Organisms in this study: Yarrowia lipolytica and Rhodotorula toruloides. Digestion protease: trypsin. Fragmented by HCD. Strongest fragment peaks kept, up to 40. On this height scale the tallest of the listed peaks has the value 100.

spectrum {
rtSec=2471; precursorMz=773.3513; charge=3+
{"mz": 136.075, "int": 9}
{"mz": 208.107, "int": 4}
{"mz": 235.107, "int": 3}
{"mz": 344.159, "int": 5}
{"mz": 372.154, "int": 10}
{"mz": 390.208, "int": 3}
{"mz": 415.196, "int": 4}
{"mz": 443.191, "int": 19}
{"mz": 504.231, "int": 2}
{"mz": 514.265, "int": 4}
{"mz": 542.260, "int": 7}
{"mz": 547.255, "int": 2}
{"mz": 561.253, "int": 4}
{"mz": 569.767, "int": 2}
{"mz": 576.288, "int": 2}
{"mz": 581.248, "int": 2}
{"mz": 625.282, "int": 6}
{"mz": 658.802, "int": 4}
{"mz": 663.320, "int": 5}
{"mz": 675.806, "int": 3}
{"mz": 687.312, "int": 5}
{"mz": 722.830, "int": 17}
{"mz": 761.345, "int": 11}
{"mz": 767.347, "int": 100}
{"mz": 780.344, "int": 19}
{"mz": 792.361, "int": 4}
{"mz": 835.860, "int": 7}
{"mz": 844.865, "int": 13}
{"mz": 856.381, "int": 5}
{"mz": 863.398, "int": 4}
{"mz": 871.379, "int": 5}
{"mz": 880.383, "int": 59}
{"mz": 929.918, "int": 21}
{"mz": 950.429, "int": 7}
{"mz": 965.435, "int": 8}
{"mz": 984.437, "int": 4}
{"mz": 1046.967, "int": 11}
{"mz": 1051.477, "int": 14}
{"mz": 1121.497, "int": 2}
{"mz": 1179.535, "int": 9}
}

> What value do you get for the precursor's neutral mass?
Applying (m/z − 1.00728) × 3 yields 2317.032 Da.

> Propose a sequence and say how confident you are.
QPYAVAEN[Deamidated]AGHQTSAESWGTGR (confidence 99%)

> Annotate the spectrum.
Y immonium 136.08
b2-H2O 208.11
int. YA 235.11
b3-NH3 372.15
y4 390.21
b4-NH3 443.19
b5-NH3 542.26
b11-H2O^2+ 561.25
y5 576.29
b12-H2O^2+ 625.28
y12^2+ 658.80
y6 663.32
b13-H2O^2+ 675.81
y13^2+ 687.31
y14^2+ 722.83
parent-H2O^3+ 767.35
y15^2+ 780.34
y7 792.36
y16-H2O^2+ 835.86
y16^2+ 844.87
b8-H2O 856.38
y8 863.40
y17-H2O^2+ 871.38
y17^2+ 880.38
y18^2+ 929.92
y9 950.43
y19^2+ 965.44
b10-H2O 984.44
y20^2+ 1046.97
y10 1051.48
b11-H2O 1121.50
y11 1179.54

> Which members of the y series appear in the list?
y4, y5, y6, y7, y8, y9, y10, y11, y12, y13, y14, y15, y16, y17, y18, y19 and y20.